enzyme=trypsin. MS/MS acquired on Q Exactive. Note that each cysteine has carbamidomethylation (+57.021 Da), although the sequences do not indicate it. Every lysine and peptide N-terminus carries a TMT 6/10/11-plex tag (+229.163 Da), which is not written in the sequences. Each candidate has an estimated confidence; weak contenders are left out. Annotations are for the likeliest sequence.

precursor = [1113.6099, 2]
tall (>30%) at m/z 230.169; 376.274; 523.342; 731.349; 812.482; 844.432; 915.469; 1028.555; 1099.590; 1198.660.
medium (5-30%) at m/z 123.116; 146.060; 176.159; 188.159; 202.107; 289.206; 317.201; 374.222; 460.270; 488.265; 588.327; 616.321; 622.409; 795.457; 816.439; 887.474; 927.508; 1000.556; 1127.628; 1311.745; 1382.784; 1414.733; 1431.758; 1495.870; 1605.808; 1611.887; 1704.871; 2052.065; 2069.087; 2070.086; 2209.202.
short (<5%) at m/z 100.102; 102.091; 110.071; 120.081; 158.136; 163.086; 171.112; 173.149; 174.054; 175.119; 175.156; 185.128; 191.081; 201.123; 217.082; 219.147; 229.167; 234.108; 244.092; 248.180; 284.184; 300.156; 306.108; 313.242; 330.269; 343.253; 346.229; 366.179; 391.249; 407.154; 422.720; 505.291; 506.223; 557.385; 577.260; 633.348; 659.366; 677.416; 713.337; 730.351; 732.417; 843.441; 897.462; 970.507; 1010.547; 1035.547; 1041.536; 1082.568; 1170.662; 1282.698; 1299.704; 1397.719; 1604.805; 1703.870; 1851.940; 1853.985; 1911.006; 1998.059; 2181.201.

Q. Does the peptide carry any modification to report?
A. Yes, oxidation to kynurenine on W13.

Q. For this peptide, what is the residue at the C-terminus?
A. K (lysine).

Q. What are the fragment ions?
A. y1+ 376.27; y2+ 523.34; y3+ 622.41; y4+ 812.48; y5+ 927.51; y7+ 1127.63; y9+ 1311.75; y10+ 1382.78; y11+ 1495.87; b1+ 317.20; b2+ 374.22; b3+ 488.27; b4+ 616.32; b5+ 731.35; b6+ 844.43; b7+ 915.47; b8+ 1028.56; b9+ 1099.59; b10+ 1198.66; b11+ 1299.70; b12+ 1414.73; b13+ 1604.81; b14+ 1703.87; y4-NH3+ 795.46; b5-H2O+ 713.34; b7-H2O+ 897.46; b8-H2O+ 1010.55; b9-NH3+ 1082.57; a1+ 289.21; a2+ 346.23; a3+ 460.27; a4+ 588.33; a6+ 816.44; a7+ 887.47; a8+ 1000.56; a10+ 1170.66; int AV 171.11; int LA 185.13; int VT 201.12; int TD 217.08; int QD 244.09; int DLA 300.16; int DW[+3.9949] 306.11; int TDW[+3.9949] 407.15; int VTDW[+3.9949] 506.22; immonium F 120.08; cleaved tag 230.17

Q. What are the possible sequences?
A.
1) SGNQDLALAVTDW[+3.9949]VFK (confidence 90%)